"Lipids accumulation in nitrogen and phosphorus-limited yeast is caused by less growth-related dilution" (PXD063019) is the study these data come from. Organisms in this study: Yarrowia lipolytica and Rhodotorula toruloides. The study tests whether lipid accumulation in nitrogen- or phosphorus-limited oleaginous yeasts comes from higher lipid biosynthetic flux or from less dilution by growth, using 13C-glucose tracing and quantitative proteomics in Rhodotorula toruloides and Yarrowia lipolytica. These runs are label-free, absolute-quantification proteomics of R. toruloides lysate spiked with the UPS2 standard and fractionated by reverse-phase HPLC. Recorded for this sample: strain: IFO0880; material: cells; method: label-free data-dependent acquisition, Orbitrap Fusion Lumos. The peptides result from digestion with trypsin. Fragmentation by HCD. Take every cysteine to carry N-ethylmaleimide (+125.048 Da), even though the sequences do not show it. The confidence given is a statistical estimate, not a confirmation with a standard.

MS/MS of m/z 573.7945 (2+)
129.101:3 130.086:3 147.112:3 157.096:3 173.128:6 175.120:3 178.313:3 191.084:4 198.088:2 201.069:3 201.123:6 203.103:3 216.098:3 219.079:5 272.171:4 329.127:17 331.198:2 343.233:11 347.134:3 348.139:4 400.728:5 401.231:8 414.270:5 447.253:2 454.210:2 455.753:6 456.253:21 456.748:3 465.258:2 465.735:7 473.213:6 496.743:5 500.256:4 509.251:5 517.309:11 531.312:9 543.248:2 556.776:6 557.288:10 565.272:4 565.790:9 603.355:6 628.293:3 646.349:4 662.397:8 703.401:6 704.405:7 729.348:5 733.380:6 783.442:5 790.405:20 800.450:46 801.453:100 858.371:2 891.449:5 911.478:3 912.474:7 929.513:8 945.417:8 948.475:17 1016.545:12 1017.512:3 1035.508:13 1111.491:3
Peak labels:
y1 147.112
y3 343.233
y4 414.270
y7 703.401
y8 800.450
y8^2 400.728
b2 219.079
b3 347.134
y1-H2O 129.101
y1-NH3 130.086
y9-NH3 911.478
y9-H2O^2 455.753
b2-H2O 201.069
b3-H2O 329.127
a2 191.084
Assignment: MSQPTSTAPVK
Estimated confidence: firm
Other contenders: none
Measured neutral mass: 1145.574 Da; Stretches of unproven order: M1-S2, T5-T7, P9-V10